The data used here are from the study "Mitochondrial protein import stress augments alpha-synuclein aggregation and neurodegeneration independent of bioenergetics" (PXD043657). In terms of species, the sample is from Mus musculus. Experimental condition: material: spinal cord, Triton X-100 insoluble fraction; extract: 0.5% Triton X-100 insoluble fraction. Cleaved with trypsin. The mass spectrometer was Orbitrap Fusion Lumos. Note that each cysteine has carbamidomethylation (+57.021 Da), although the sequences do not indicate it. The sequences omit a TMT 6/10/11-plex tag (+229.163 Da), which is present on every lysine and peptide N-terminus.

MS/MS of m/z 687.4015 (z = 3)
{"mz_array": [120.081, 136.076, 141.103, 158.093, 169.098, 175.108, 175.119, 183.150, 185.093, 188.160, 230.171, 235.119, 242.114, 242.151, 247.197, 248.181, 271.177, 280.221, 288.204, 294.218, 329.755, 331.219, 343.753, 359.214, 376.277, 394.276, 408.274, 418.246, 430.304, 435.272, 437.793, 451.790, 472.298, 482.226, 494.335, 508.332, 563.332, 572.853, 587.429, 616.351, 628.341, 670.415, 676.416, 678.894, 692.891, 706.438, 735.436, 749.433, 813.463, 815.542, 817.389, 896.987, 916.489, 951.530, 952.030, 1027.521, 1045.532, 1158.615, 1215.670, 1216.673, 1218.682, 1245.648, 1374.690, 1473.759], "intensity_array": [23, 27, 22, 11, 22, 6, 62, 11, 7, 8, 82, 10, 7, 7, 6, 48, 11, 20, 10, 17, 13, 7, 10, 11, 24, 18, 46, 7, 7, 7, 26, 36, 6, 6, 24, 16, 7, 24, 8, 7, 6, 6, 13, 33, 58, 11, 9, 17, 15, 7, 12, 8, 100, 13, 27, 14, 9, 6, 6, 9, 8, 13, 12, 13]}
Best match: KVESLEE[-18.0106]EIQFLR
Assignment confidence: low, 45%
Also possible: KVESLEEE[-18.0106]IQFLR (low, 45%)
Localization is not certain.
From protein: Glial fibrillary acidic protein (Gfap, P03995)
Annotation (top candidate): 120.08: immonium F; 158.09: y1-NH3; 175.12: y1; 230.17: cleaved tag; 242.15: internal IQ; 271.18: y2-NH3; 288.20: y2; 294.22: b1++; 343.75: b2++; 408.27: b3++; 418.25: y3-NH3; 435.27: y3; 451.79: b4++; 482.23: internal E[-18.0106]EIQ; 508.33: b5++; 563.33: y4; 572.85: b6++; 587.43: b1; 676.42: y5; 692.89: b8++; 749.43: b9++; 813.46: b10++; 815.54: b3; 916.49: y7; 1027.52: y8-H2O; 1045.53: y8; 1158.62: y9; 1245.65: y10; 1374.69: y11; 1473.76: y12